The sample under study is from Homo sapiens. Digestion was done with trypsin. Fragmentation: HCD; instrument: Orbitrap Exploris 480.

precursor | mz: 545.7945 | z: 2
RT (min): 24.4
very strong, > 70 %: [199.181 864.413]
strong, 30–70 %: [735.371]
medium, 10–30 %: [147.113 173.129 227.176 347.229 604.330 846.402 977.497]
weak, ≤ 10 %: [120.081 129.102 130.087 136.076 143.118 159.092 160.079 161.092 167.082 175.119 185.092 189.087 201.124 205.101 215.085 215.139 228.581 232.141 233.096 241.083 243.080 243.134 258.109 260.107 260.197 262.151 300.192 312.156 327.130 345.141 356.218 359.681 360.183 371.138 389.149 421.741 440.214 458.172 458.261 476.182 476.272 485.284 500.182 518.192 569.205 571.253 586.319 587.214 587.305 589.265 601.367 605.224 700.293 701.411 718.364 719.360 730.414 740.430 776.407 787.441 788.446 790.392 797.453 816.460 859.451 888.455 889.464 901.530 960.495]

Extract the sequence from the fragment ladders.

The precursor, m/z 545.7945 with charge state 2+, has neutral mass 1089.574 Da.

y ladder from the C-terminus, baseline water + proton = 19.018:
y1 147.113: +128.095 = K
y2 260.197: +113.084 = L/I
y3 347.229: +87.032 = S
y4 476.272: +129.043 = E
y5 604.330: +128.058 = Q
y6 735.371: +131.041 = M
y7 864.413: +129.042 = E
y8 977.497: +113.084 = L/I
MH+ minus the last y ion: 113.08 = L/I

b ions in order from the N-terminus, measured from a proton (1.007):
b2 227.176: +226.169 = a mass that would fit L/I + L/I
b3 356.218: +129.042 = E

matched_peptide = LLEMQESIK; calculated_mass = 1089.574 Da. These steps cannot tell L from I.

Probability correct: 0.99
Marked peaks: y7 at 864.413, a2 at 199.181, y6 at 735.371, y8 at 977.497, b2 at 227.176, y7-H2O at 846.402, y3 at 347.229, SI-CO internal at 173.129, y1 at 147.113, y5 at 604.330, y4 at 476.272, SI internal at 201.124, y1-H2O at 129.102, y5-NH3 at 587.305, EMQ-H2O internal at 371.138, y1-NH3 at 130.087, LE internal at 243.134, LE-CO internal at 215.139, QE internal at 258.109, EMQ internal at 389.149, b3 at 356.218, MQ internal at 260.107, y2 at 260.197, EMQE internal at 518.192, QES internal at 345.141, y4-H2O at 458.261, y5-H2O at 586.319, QES-H2O internal at 327.130, MQES internal at 476.182
Further peaks fit a co-eluting peptide: MTEELEALR (2+, m/z 546.27): y1 at 175.119, b2 at 233.096, y5 at 601.367, y6 at 730.414, y7 at 859.451, y8 at 960.495